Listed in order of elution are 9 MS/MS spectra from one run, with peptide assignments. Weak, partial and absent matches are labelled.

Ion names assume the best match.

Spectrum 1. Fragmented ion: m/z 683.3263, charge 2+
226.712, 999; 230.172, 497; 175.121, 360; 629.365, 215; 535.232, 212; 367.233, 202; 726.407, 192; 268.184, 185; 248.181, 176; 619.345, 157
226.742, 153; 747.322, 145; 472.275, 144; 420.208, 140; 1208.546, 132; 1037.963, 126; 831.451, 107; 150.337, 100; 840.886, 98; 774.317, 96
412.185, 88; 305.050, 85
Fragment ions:
y1 +R	175.121
y3 +MN	420.208
y4 +D	535.232
y6 +PD	747.322
b2 +(tmt)-NQ	472.275
b3 +F	619.345
tag ion	230.172
Call: (tmt)-NQFPDDMNR
Reliability: 90%

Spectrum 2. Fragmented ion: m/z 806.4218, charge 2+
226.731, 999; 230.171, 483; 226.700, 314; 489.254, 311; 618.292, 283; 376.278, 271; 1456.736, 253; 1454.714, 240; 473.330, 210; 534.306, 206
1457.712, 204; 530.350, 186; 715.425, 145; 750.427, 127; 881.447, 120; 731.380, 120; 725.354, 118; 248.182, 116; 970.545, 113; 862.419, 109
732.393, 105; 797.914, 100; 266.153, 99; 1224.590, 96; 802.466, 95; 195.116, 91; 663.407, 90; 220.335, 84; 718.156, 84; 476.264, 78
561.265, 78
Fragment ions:
y1 +K(tmt)	376.278
y4 +GTE	663.407
y5 +S	750.427
y6 +M	881.447
b3 +(tmt)-GSD	489.254
b4 +E	618.292
b5 +I	731.380
b6 +M	862.419
y5-H2O	732.393
p-NH3(2+)	797.914
tag ion	230.171
Call: (tmt)-GSDEIMSGTEK(tmt)
Reliability: 90%
Probable second peptide in the scan: (tmt)-M(ox)YQGAGGEAGGPGASGM(ox)DDDAPPASGGAGPK(tmt), 4+, precursor 806.63. Ions: y2 473.330, y3 530.350, y6 715.425, b4 725.354, y7 802.466, y9 970.545

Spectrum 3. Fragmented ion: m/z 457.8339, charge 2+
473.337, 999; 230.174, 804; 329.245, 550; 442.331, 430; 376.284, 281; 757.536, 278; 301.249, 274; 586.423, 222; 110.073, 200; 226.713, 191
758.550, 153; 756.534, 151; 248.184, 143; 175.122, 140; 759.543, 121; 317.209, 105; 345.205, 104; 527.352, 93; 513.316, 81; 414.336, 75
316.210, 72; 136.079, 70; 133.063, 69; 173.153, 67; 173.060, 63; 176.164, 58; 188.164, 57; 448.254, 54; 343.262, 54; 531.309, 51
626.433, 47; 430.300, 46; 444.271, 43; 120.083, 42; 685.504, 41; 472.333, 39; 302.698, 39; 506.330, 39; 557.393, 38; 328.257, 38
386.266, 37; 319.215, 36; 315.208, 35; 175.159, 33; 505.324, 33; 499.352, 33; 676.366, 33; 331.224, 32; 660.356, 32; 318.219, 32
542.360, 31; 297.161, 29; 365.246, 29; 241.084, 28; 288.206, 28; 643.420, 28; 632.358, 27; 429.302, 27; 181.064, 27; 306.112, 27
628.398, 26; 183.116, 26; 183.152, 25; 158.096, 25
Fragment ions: -
Call: no reliable match

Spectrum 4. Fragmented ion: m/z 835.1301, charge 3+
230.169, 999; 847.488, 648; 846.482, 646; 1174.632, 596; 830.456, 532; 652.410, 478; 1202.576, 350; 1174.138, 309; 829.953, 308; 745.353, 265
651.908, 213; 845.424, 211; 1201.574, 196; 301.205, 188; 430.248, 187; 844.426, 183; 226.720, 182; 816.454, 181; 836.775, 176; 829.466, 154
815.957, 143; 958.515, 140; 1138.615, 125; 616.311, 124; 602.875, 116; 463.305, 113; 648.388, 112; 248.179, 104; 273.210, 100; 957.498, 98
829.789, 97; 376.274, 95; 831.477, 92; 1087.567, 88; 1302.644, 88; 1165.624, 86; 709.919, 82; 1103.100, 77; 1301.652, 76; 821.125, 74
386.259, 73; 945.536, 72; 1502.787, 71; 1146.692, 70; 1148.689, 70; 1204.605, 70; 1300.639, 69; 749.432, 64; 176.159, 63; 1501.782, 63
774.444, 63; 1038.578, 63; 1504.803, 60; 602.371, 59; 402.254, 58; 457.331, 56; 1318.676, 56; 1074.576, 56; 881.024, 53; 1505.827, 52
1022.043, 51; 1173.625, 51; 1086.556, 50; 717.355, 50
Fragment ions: -
Call: no reliable match

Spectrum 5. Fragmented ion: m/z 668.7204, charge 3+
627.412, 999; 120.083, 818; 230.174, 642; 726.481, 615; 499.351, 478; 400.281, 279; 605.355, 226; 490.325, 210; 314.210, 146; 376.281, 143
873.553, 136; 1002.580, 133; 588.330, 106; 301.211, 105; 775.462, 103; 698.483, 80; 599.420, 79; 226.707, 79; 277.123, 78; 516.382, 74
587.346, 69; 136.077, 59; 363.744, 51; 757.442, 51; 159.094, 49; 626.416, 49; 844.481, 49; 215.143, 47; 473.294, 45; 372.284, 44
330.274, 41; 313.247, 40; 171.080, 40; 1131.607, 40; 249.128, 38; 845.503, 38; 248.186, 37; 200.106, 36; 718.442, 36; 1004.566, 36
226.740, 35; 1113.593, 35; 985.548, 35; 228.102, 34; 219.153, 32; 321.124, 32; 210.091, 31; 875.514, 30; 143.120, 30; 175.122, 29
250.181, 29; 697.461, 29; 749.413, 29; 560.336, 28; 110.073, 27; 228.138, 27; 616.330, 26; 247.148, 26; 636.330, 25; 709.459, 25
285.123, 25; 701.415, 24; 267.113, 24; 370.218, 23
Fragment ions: -
Call: not identified

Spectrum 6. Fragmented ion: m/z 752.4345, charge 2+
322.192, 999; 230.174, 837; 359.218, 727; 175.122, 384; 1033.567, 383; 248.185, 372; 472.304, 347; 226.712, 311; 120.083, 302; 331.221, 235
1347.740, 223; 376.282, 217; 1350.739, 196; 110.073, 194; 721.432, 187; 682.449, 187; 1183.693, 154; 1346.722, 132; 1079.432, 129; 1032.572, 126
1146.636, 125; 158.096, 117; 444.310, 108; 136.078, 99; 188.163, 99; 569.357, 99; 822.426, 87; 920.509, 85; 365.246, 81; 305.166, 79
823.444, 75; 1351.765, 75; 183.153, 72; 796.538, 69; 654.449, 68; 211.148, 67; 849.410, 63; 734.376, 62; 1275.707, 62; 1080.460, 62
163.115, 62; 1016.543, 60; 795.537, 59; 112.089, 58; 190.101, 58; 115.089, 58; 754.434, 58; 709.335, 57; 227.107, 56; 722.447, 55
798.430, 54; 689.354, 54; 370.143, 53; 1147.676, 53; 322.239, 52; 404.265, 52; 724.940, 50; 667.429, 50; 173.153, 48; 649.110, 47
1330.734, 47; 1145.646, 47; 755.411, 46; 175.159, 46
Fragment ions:
y1 +R	175.122
y2 +F	322.192
y7	709.335
y8 +I	822.426
y10 +PI	1032.572
y11 +L	1145.646
b1 +(tmt)-E	359.218
b2 +L	472.304
b3 +P	569.357
b4 +I	682.449
b5 +I	795.537
y1-NH3	158.096
y2-NH3	305.166
a1	331.221
a2	444.310
a4	654.449
LP-CO internal	183.153
LP internal	211.148
imm. R-NH3	112.089
imm. F	120.083
tag ion	230.174
Call: (tmt)-ELPIIGGTGDFR
Reliability: 99%

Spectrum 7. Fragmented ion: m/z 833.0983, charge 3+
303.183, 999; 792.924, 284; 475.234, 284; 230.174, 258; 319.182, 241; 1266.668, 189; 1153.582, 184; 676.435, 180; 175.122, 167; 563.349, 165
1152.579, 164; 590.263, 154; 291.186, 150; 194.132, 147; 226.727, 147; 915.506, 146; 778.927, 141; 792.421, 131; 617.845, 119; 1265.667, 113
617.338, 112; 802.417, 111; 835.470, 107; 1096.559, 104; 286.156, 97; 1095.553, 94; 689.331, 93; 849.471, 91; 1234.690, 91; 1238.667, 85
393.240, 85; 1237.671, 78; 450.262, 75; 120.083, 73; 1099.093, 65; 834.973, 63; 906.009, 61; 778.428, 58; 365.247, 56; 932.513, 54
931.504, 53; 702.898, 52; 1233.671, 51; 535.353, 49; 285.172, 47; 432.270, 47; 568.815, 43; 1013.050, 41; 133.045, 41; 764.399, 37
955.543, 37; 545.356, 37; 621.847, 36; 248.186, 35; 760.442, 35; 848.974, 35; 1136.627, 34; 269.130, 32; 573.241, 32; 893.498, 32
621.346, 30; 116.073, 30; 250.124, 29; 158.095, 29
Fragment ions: -
Call: not identified

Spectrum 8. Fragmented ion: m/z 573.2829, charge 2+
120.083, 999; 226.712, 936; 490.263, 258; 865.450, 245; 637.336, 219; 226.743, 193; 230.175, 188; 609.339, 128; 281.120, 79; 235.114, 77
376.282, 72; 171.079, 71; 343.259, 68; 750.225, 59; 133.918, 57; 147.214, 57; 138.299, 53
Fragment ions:
y2 +FD	281.120
b2 +(tmt)-ME	490.263
b3 +F	637.336
b5 +LD	865.450
a3	609.339
imm. F	120.083
Call: (tmt)-MEFLDFD
Reliability: 98%

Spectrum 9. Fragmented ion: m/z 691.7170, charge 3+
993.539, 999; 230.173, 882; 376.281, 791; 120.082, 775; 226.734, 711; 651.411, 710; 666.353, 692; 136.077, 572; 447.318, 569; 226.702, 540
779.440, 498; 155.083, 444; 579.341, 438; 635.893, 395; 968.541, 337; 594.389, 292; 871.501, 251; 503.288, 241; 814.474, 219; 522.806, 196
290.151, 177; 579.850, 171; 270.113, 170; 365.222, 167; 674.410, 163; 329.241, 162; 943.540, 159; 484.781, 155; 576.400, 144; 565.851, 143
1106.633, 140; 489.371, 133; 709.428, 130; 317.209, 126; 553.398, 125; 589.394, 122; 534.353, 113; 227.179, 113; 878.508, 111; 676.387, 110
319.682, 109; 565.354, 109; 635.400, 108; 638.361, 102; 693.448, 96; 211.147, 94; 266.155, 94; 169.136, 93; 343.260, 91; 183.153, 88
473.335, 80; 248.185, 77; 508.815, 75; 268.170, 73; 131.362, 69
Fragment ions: -
Call: no reliable match

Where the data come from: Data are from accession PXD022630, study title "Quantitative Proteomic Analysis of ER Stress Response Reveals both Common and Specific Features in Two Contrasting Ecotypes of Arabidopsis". Species: Arabidopsis thaliana. The study compares the proteome response to endoplasmic reticulum stress, induced by tunicamycin, in seedlings of two Arabidopsis ecotypes (Col and Ler) differing in stress sensitivity, with a bzip28 bzip60 double mutant in the Col background as a further control. Untreated and treated seedlings were analysed in three biological replicates using TMT isobaric labelling, so each run holds a mix of conditions. Recorded for this sample: material: whole seedlings. The peptides result from digestion with trypsin. Fragment spectra were generated by HCD and measured on Q Exactive.